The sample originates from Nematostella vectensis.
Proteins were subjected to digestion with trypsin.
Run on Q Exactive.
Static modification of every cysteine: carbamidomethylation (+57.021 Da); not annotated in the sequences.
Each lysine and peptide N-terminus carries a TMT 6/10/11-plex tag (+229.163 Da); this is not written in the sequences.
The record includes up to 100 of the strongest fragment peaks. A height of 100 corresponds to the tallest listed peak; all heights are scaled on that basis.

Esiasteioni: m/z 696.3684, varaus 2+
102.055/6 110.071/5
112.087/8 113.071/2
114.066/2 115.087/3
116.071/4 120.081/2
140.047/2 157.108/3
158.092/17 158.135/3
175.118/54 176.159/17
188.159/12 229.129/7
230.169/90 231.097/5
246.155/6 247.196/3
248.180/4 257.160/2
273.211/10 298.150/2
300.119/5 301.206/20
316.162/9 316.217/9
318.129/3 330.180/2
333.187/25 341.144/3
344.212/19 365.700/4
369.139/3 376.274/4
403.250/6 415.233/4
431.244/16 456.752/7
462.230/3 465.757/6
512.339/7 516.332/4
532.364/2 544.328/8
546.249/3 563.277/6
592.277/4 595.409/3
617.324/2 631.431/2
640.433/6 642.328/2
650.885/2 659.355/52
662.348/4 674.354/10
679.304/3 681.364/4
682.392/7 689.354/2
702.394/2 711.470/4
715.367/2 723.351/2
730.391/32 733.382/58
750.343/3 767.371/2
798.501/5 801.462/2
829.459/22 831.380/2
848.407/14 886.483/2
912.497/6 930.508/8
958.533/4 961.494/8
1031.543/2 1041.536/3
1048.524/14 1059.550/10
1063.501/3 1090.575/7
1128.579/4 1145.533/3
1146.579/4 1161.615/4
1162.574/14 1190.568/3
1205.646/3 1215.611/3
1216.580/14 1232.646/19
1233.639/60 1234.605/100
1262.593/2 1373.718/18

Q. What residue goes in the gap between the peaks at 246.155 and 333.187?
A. Between the peaks lies a gap of 87.032, matching serine (S), for which the residue mass is 87.032.

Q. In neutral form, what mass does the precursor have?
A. 1390.722 Da, from (m/z − 1.00728) × 2.

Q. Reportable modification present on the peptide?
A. Modifications to report: none.

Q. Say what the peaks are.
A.
y1 +R 175.118
y2 +A 246.155
y3 +S 333.187
y4 +E 462.230
y5 +T 563.277
y6 +V 662.348
y7 +A 733.382
y8 +D 848.407
y9 +I 961.494
y10 +S 1048.524
b1 +N 344.212
b2 +S 431.244
b3 +I 544.328
b4 +D 659.355
b5 +A 730.391
b6 +V 829.459
b7 +T 930.508
b8 +E 1059.550
b9 +S 1146.579
y1-18 157.108
y1-17 158.092
y2-17 229.129
y3-17 316.162
y5-17 546.249
y7-18 715.367
y8-17 831.380
b4-17 642.328
b7-18 912.497
b8-18 1041.536
b9-18 1128.579
a1 316.217
a2 403.250
a3 516.332
a5 702.394
a6 801.462
TE internal 231.097
TES-18 internal 300.119
TES internal 318.129
imm E 102.055
imm R-17 112.087
intact tag 230.169

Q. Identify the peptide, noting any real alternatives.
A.
1) NSIDAVTESAR 99%

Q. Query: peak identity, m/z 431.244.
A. m/z 431.244: b2, the first 2 residues (NS), charge 1+.

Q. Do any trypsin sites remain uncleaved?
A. None.